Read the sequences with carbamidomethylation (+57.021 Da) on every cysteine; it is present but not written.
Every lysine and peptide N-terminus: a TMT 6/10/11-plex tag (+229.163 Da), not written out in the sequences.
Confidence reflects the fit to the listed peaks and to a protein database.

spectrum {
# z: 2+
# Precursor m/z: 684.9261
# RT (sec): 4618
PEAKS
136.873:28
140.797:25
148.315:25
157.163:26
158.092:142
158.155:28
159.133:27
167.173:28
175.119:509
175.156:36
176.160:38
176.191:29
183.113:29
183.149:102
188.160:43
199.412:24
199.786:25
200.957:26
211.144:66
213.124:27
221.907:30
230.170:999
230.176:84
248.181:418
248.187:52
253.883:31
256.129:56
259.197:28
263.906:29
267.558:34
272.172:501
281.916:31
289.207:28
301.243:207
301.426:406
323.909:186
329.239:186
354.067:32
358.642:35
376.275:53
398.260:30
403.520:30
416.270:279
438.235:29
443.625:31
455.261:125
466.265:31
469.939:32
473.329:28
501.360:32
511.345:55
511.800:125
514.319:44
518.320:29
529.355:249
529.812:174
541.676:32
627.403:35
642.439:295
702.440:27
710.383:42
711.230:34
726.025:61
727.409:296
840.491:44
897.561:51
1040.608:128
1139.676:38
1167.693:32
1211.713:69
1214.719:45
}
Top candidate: VSILPGTPLSR [firm]
Calculated monoisotopic mass: 1367.8339 Da
Intensity explained: 53%
Cleavages seen: 6 of 10
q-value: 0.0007
Source protein: Calcium-activated potassium channel subunit alpha-1 (Kcnma1, Q08460)
Fragment assignments:
m/z 158.09: y1-NH3
m/z 175.12: y1
m/z 230.17: whole tag
m/z 256.13: int PGT
m/z 301.24: a1
m/z 329.24: b1
m/z 398.26: b2-H2O
m/z 416.27: b2
m/z 455.26: y4-NH3
m/z 466.27: int PGTPL
m/z 501.36: a3
m/z 511.35: b3-H2O
m/z 511.80: y10-H2O++
m/z 529.36: b3
m/z 642.44: b4
m/z 710.38: y7-NH3
m/z 727.41: y7
m/z 840.49: y8
m/z 897.56: b7
m/z 1040.61: y10

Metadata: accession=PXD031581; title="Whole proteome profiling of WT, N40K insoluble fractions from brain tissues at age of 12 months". In terms of species, the sample is from Mus musculus. Conditions of this sample: run type: fraction series; material: hippocampus; time: 12 months of age; extract: RIPA-insoluble fraction (8 M urea, 2% SDS); tmt mix: wild type and N40K transgenic; fraction: 28. Protease: trypsin. Recorded with HCD fragmentation (instrument: Q Exactive HF).